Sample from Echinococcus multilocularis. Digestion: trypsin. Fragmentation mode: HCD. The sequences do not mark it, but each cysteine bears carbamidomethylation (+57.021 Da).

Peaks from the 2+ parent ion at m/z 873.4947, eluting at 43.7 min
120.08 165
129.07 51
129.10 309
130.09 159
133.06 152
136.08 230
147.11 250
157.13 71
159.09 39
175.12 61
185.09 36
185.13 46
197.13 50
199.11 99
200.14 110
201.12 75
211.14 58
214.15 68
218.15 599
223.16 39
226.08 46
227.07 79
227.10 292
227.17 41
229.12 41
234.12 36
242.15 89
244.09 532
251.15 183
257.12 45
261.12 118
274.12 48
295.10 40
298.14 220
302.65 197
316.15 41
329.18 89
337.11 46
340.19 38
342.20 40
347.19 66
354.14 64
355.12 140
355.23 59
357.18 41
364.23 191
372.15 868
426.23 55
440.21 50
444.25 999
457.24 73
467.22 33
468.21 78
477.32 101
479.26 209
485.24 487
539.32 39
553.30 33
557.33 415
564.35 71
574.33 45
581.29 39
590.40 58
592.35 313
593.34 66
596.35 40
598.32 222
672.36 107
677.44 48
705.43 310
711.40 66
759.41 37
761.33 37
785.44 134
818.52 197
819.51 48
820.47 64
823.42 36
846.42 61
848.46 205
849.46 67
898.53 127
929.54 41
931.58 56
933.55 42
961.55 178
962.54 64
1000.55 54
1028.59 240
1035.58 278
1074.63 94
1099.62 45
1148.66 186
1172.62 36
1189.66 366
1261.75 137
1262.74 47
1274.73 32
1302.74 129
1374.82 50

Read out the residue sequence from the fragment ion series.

The neutral mass calculated from the precursor m/z 873.4947 and charge 2+ is 1744.975 Da.

In the y series, reading runs from the C-terminus and begins at water plus a proton (19.018):
y1 147.11: +128.09 = K
y2 218.15: +71.04 = A
y3 347.19: +129.04 = E
y4 444.25: +97.06 = P
y5 557.33: +113.08 = L/I
y6 672.36: +115.03 = D
y7 785.44: +113.08 = L/I
y8 898.53: +113.09 = L/I
y9 1035.58: +137.05 = H
y10 1148.66: +113.08 = L/I
y11 1261.75: +113.09 = L/I
Interval from the last y ion to the full peptide (MH+): 484.23 = residues left unassigned

The b-ion series, read from the N-terminus, with a start of 1.007 (one proton):
b2 244.09: +243.08 = possibly D + Q, or E + N, or G + W
b3 372.15: +128.06 = Q
b4 485.24: +113.09 = L/I
b5 598.32: +113.08 = L/I
b6 711.40: +113.08 = L/I
b7 848.46: +137.06 = H
b8 961.55: +113.09 = L/I
b9 1074.63: +113.08 = L/I
b10 1189.66: +115.03 = D
b11 1302.74: +113.08 = L/I

That gives <gap 243.08>QLLLHLLDLPEAK; these steps do not settle the rest. L = Leu or Ile.

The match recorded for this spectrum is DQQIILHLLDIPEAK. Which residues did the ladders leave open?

The gap of 243.08 is DQ, calculated 243.086.
Peptide mass: 1744.972 Da (calculated).

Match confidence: firm, 99%
Fragment matches: y_4 444.25; b_3 372.15; y_2 218.15; b_2 244.09; b_4 485.24; y_5 557.33; b_10 1189.66; y_1-H2O 129.10; internal-PE 227.10; y_9 1035.58; y_1 147.11; b_5 598.32; internal-PEA 298.14; internal-HLLD 479.26; b_7 848.46; internal-ILH 364.23; y_10 1148.66; internal-LH 251.15; b_8 961.55; y_1-NH3 130.09; b_3-NH3 355.12; y_11 1261.75; y_7 785.44; b_11 1302.74; y_8 898.53; y_2-H2O 200.14; y_6 672.36; internal-IILH 477.32; internal-PE-CO 199.11; b_9 1074.63; y_3-H2O 329.18; internal-QI 242.15; b_2-NH3 227.07; b_4-NH3 468.21; y_2-NH3 201.12; a_4 457.24; internal-QI-CO 214.15; b_6 711.40; y_3 347.19; a_7 820.47; b_3-H2O 354.14; internal-QII 355.23; internal-IP 211.14; y_4-H2O 426.23; b_2-H2O 226.08; internal-QQ 257.12; a_8 933.55; internal-LD 229.12; internal-II 227.17; internal-LLD 342.20; y_5-H2O 539.32; b_5-NH3 581.29; internal-LH-CO 223.16; internal-IPE 340.19; b_10-NH3 1172.62; b_4-H2O 467.22